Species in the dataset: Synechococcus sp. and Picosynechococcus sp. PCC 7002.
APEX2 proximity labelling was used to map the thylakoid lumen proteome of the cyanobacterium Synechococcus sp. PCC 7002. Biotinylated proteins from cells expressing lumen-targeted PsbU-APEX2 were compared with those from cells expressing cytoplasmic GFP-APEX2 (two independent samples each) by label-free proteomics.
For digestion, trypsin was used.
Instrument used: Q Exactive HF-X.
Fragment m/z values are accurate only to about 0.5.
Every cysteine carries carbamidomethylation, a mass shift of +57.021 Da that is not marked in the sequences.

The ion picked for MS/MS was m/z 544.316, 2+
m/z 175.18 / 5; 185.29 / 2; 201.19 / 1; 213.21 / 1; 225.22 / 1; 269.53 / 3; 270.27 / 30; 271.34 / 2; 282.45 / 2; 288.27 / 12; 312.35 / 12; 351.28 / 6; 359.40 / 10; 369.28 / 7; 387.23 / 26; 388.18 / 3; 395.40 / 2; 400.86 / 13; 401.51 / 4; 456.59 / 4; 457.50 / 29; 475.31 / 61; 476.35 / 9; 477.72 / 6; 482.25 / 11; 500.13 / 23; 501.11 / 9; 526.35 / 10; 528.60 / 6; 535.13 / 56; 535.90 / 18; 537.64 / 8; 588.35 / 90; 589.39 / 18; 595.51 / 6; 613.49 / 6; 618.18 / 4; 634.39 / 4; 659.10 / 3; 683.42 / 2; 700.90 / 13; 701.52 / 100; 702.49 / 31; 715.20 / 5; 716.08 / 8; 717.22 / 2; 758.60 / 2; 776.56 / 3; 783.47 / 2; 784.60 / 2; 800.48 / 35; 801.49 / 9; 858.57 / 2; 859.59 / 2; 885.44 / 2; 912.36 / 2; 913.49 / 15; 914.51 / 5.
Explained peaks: 312.35 is y2+; 475.31 is y3+; 588.35 is y4+; 701.52 is y5+; 351.28 is y5++; 800.48 is y6+; 400.86 is y6++; 288.27 is b3+; 387.23 is b4+; 500.13 is b5+; 613.49 is b6+; 776.56 is b7+; 683.42 is y5-H2O+; 270.27 is b3-H2O+; 369.28 is b4-H2O+; 482.25 is b5-H2O+; 595.51 is b6-H2O+; 457.50 is y7++ or b8++; 913.49 is y7+ or b8+; 535.13 is p-H2O++; 388.18 is b4+ isotope; 476.35 is y3+ isotope; 501.11 is b5+ isotope; 589.39 is y4+ isotope; 702.49 is y5+ isotope; 801.49 is y6+ isotope
Putative peptide: SSLVILYHR (secure, 99%)
Molecular formula: C50H82N14O13 | Backbone bonds with an ion: 5 of 8 | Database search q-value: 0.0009 | Source protein: Glucosylglycerol-phosphate synthase (ggpS, O65979) | Measured neutral mass: 1086.617 Da | Residues the ladder does not order: S1-L3, H8-R9